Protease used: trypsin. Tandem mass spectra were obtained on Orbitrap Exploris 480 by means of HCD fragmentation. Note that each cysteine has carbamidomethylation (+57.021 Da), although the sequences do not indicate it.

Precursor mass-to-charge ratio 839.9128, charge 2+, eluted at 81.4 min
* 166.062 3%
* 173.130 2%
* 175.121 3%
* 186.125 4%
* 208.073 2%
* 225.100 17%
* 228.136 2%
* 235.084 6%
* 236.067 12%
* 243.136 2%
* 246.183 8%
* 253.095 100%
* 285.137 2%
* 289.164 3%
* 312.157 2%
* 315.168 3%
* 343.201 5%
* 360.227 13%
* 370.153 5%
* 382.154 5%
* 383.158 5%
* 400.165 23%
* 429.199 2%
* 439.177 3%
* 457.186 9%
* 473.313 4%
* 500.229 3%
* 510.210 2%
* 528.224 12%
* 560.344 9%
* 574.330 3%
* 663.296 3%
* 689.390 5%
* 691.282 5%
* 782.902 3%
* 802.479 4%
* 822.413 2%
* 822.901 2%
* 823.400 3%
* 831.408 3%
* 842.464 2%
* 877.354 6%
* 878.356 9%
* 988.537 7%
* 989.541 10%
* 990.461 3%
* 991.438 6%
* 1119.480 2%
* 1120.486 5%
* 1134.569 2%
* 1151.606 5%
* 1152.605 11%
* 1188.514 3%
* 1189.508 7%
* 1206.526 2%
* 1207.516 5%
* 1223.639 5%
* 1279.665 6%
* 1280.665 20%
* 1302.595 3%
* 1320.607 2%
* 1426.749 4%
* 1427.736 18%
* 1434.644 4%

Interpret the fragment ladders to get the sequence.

Precursor: m/z 839.9128; charge: 2+; neutral mass: 1677.811 Da.

y-ion ladder, read starting at the C-terminus, from H2O plus a proton (19.018):
y2 246.183: +227.165 = a gap that could be K + V
y3 360.227: +114.044 = N
y4 473.313: +113.086 = L/I
y5 560.344: +87.031 = S
y6 689.390: +129.046 = E
y7 802.479: +113.089 = L/I
y9 988.537: +186.058 = a gap that could be A + D, or E + G
y10 1151.606: +163.069 = Y
y? 1279.665: +128.059 = a gap that could be Q, or A + G
y? 1426.749: +147.084 = F
Last y ion to MH+: 252.07 = a gap that could be D + H

b-ion series, N-terminus onward, starting at 1.007 (a proton):
b2 253.095: +252.088 = a gap that could be D + H
b3 400.165: +147.070 = F
b4 457.186: +57.021 = G
b5 528.224: +71.038 = A
b6 691.282: +163.058 = Y
b? 877.354: +186.072 = a gap that could be W, or A + D, or E + G
b? 1119.480: +242.126 = a gap that could be E + L/I, or K + N
b? 1206.526: +87.046 = S

Result: {252.088}FGAY{186.072}LESLN{227.165}, incomplete where a mass is shown. L stands for leucine or isoleucine, which have the same mass.

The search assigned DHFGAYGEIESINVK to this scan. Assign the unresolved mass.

252.088: DH, 252.086 by calculation
186.072: GE, 186.064 by calculation
227.165: VK, 227.163 by calculation
Calculated mass 1677.800 Da; observed 1677.811 Da.

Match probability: 99%
Fragment assignments: 225.100 = a2, 228.136 = internal-IN, 235.084 = b2-18, 243.136 = internal-EI, 246.183 = y2, 253.095 = b2, 285.137 = internal-HF, 315.168 = internal-SIN, 343.201 = y3-17, 360.227 = y3, 382.154 = b3-18, 400.165 = b3, 429.199 = internal-GEIE, 439.177 = b8^2, 457.186 = b4, 473.313 = y4, 500.229 = a5, 510.210 = b5-18, 528.224 = b5, 560.344 = y5, 663.296 = a6, 689.390 = y6, 691.282 = b6, 802.479 = y7, 831.408 = precursor-17^2, 877.354 = b8, 988.537 = y9, 1119.480 = b10, 1134.569 = y10-17, 1151.606 = y10, 1188.514 = b11-18, 1206.526 = b11, 1279.665 = y12, 1426.749 = y13